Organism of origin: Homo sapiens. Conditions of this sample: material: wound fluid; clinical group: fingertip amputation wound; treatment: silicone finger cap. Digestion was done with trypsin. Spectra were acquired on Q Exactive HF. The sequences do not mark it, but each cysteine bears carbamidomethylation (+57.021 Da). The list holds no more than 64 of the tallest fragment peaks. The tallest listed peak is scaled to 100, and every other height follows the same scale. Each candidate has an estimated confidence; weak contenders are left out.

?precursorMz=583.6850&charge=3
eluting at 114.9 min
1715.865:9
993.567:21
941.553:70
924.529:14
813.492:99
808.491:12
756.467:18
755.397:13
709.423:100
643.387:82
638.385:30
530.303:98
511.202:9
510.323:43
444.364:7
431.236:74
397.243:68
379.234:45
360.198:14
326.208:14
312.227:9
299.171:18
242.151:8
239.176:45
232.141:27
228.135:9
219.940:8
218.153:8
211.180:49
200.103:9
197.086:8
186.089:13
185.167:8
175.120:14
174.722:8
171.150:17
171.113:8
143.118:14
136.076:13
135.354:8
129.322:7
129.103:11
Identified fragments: {"709.42": "b7", "813.49": "y8", "530.30": "y5", "643.39": "y6", "431.24": "y4", "941.55": "y9", "397.24": "b4", "211.18": "a2", "239.18": "b2", "379.23": "b4-H2O", "510.32": "b5", "638.39": "b6", "232.14": "y2", "993.57": "b10", "756.47": "y7", "299.17": "int QAV", "326.21": "b3", "360.20": "y3", "924.53": "y9-NH3", "143.12": "int AV-CO", "175.12": "y1", "186.09": "int QG", "808.49": "b8", "200.10": "int QA", "228.14": "int VQ", "171.11": "int AV", "242.15": "int LQ"}
Possible peptides:
1. (+26.02)-VLSALQAVQGLLVAQGR, 0.90
Theoretical neutral mass: 1748.0309 Da
Matched intensity: 88%
Backbone bonds with an ion: 15 of 16
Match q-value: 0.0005
Protein: Angiotensinogen (AGT, P01019)
Observed mass: 1748.033 Da